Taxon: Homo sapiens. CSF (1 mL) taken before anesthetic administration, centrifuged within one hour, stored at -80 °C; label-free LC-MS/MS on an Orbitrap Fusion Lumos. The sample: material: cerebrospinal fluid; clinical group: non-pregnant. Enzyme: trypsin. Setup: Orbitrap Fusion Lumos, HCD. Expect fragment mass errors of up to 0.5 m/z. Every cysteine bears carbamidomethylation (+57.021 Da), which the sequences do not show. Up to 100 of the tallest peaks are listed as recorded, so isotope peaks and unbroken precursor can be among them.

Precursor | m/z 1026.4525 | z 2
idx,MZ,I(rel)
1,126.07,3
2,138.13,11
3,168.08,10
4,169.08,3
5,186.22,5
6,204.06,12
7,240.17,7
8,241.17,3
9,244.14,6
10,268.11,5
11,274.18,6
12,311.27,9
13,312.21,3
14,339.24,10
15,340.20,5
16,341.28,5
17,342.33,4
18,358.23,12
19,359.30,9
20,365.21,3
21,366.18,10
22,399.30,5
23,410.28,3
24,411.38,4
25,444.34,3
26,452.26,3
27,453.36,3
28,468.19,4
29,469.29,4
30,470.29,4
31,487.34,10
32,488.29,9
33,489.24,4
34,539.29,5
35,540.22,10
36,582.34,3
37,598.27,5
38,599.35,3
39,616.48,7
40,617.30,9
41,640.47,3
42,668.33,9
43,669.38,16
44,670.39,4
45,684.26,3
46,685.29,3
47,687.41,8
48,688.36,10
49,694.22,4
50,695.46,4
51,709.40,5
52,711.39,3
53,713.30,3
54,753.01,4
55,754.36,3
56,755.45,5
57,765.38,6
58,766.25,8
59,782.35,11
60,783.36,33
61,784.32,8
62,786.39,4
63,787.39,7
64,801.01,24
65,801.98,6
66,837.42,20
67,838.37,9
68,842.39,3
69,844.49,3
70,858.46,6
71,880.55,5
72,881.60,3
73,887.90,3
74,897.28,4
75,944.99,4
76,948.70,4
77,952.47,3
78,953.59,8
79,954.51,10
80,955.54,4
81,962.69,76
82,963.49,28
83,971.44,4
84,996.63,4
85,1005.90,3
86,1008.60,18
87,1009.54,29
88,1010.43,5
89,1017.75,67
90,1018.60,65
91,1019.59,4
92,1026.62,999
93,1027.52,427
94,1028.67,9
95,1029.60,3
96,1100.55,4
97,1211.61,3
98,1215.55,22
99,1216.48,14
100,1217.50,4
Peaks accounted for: y3 +SMK 365.21 | y4 +S 452.26 | y7 +NRD 837.42 | y8 +D 952.47 | b3 +RLE 399.30 | b6 +GQE 713.30 | b7 +E 842.39 | b8 +E 971.44 | b9 +E 1100.55 | b10 +D 1215.55 | b13²⁺ +NRD 801.01 | b8-NH3 954.51 | a6 685.29 | p-H2O²⁺ 1017.75 | y7 M+1 838.37 | b8-NH3 M+1 955.54 | b10 M+1 1216.48
Candidate: RLEGQEEEEDNRDSSMK, probability 95%
Modified residues: none
Intensity explained: 9%
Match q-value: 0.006
Protein: Chromogranin-A (CHGA, P10645)
Protein's organism: Homo sapiens
Observed mass: 2050.890 Da
Stretches of unproven order: R1-E3, G4-E6, N11-D13, S15-K17